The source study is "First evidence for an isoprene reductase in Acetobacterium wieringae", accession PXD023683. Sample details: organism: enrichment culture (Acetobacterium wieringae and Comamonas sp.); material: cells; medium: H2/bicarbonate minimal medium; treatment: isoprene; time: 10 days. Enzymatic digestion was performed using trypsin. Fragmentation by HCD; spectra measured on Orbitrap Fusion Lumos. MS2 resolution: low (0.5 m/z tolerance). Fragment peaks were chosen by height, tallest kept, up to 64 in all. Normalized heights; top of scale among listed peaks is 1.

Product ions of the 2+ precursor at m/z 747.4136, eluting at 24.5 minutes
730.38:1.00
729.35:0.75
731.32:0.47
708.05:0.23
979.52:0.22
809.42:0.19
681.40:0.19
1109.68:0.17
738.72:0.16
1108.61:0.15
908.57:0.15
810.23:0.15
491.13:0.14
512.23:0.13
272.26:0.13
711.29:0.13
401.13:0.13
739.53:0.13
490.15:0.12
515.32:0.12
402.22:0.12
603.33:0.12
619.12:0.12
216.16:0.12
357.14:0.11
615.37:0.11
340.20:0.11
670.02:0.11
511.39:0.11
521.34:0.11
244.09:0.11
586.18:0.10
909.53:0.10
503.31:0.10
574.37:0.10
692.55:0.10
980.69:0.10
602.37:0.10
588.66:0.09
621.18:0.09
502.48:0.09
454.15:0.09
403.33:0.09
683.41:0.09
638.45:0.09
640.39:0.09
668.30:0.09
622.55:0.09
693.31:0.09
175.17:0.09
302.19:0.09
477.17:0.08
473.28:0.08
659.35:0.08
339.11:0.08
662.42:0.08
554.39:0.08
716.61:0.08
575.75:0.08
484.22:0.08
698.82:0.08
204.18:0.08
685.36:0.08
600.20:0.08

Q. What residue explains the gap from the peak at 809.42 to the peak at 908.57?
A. The separation is 99.15, consistent with valine (V) at residue mass 99.07.

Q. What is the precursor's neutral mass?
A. 1492.813 Da, obtained as 2 × (m/z − 1.00728).

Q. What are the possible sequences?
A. GISKEAVGAHAANIR [99%]

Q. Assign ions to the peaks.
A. 175.17 [y1]; 402.22 [y3]; 473.28 [y4]; 515.32 [b5]; 662.42 [y13(2+)]; 668.30 [b7-17]; 681.40 [y6]; 685.36 [b7]; 738.72 [precursor-18(2+)]; 809.42 [y8]; 908.57 [y9]; 909.53 [y9 iso1]; 979.52 [y10]; 980.69 [y10 iso1]; 1108.61 [y11]